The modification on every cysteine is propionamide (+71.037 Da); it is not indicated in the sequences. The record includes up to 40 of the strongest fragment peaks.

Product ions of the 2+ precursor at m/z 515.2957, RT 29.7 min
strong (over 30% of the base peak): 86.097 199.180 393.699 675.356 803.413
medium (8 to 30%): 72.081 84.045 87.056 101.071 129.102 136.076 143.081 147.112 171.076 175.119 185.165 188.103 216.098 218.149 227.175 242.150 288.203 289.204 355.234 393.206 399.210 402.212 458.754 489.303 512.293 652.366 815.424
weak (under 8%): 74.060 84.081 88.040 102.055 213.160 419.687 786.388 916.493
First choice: ILQYISHR, probability 0.99
Modified residues: none
Theoretical neutral mass: 1028.5767 Da
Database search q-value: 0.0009
Source protein: Endoribonuclease LACTB2 (LACTB2, Q1LZ83)
Taxon: Bos taurus
Observed mass: 1028.577 Da
Residues whose order the peaks leave open: S6-H7
Annotation: 84.045 (imm(Q-NH3)), 86.097 (imm(L/I)), 101.071 (imm(Q)), 136.076 (imm(Y)), 175.119 (y1), 199.180 (a2), 227.175 (b2), 242.150 (int(LQ)), 355.234 (b3), 393.206 (y6-H2O++), 393.699 (y6-NH3++), 399.210 (y3), 402.212 (y6++), 458.754 (y7++), 512.293 (y4), 675.356 (y5), 786.388 (y6-NH3), 803.413 (y6), 916.493 (y7)

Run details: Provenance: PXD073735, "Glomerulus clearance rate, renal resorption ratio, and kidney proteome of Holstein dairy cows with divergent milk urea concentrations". The origin of the sample is Bos taurus. Experimental condition: strain: German Holstein; material: kidney cortex and medulla; medium: total mixed ration, 15% crude protein. The peptides come from proteins digested with trypsin. Run on Q Exactive HF.